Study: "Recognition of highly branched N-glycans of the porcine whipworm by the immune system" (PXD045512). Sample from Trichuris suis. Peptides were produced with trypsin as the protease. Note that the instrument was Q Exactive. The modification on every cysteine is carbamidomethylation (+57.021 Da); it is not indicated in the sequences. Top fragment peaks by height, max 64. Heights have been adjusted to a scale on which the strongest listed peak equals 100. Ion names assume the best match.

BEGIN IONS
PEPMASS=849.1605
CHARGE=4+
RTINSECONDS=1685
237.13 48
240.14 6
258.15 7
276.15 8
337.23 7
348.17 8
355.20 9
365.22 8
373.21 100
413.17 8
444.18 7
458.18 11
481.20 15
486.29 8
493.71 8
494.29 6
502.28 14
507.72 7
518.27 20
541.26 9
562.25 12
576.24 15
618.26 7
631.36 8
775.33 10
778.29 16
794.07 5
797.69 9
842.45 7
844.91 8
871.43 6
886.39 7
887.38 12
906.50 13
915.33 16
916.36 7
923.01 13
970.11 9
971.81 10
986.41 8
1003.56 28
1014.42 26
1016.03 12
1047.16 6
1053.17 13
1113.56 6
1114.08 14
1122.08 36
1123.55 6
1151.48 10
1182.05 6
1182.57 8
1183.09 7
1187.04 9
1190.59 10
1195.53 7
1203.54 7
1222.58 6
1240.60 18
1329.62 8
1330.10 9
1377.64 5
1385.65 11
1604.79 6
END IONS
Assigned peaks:
y3 373.21
b2 237.13
y21 2+ 1122.08
y9 1003.56
b8 1014.42
int(PP[+15.9949]GIH) 518.27
b6 778.29
b4 481.20
b9 2+ 576.24
y9 2+ 502.28
y17 2+ 923.01
y28 3+ 1053.17
y8 906.50
y19 2+ 1016.03
b7 2+ 458.18
b9 1151.48
y22 2+ 1190.59
y26 3+ 971.81
y3-H2O 355.20
b21 3+ 797.69
b26 3+ 970.11
b21-H2O 2+ 1187.04
y4 486.29
y2 276.15
precursor-NH3 4+ 844.91
int(PP[+15.9949]GIHI) 631.36
int(PPVA) 365.22
b3-H2O 348.17
b5 618.26
b8 2+ 507.72
y2-H2O 258.15
y21-NH3 2+ 1113.56
y22 3+ 794.07
b25-NH3 2+ 1377.64
Putative peptide: HVEDHCHVHPDADGYRPPVATPP[+15.9949]GIHIPEK, 0.70
Measured neutral mass: 3392.613 Da